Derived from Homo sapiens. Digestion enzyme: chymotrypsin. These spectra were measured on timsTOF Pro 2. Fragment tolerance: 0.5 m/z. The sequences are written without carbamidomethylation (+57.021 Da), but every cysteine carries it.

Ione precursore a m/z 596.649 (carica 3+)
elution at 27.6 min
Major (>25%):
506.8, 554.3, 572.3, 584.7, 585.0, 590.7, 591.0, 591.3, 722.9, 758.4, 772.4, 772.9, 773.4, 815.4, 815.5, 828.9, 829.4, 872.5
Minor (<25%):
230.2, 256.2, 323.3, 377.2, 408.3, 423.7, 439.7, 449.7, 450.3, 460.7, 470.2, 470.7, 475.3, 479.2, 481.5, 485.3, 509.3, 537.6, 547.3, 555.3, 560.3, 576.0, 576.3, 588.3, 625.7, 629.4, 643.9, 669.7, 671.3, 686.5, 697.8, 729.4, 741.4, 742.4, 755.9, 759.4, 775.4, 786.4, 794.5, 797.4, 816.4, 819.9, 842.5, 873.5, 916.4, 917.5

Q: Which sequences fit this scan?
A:
* KNQNSWGTGEDVKVIL | 0.99

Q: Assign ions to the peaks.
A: 590.7 [p-H2O+++] | 772.4 [b(14)++] | 572.3 [b(5)] | 554.3 [b(5)-H2O] | 815.5 [y(7)] | 722.9 [b(13)++] | 758.4 [b(6)] | 815.4 [b(7)] | 872.5 [y(8)] | 828.9 [b(15)++] | 816.4 [y(7) iso1] | 916.4 [b(8)] | 408.3 [b(7)++ or y(7)++] | 485.3 [b(4)] | 686.5 [y(6)] | 759.4 [b(6) iso1]

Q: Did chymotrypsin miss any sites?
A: Yes; the enzyme missed 1, after W6.